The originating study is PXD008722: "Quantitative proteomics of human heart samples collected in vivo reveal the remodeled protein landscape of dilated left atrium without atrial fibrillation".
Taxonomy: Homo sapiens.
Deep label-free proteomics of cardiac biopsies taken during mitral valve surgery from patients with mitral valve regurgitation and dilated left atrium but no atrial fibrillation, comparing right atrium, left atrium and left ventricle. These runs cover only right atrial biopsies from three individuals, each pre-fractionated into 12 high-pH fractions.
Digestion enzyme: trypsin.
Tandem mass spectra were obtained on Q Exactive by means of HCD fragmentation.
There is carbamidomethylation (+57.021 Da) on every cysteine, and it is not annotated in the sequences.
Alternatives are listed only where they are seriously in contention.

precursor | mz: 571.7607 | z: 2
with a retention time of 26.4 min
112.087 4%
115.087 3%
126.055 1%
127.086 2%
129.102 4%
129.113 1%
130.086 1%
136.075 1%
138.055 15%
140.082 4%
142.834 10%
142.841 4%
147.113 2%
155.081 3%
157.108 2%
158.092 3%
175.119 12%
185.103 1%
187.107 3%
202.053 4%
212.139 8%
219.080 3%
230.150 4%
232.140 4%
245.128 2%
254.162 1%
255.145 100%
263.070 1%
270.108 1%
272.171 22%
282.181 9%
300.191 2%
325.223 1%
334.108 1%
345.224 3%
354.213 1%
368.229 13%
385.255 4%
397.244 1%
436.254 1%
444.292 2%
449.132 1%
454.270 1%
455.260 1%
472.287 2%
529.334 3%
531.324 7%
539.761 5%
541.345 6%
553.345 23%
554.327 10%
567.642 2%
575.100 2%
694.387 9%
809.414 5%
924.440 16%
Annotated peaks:
112.087: immonium R-NH3
129.113: immonium R
136.075: immonium Y
155.081: b2-CH4SO
157.108: y1-H2O
158.092: y1-NH3
175.119: y1
219.080: b2
232.140: y2
270.108: b3-CH4SO
334.108: b3
345.224: y3
444.292: y4
449.132: b4
531.324: y5
539.761: precursor-CH4SO++
694.387: y6
809.414: y7
924.440: y8
Possible identities:
  AM[+15.9949]DDYSVIGR 99%
Modified residues: oxidation on M2
Chemical formula: C47H75N13O18S
Error: -0.5 ppm
Matched intensity: 24%
Cleavages seen: 8 of 9
Taxon: Homo sapiens
Neutral mass: 1141.507 Da
Order taken from the database: A1-M2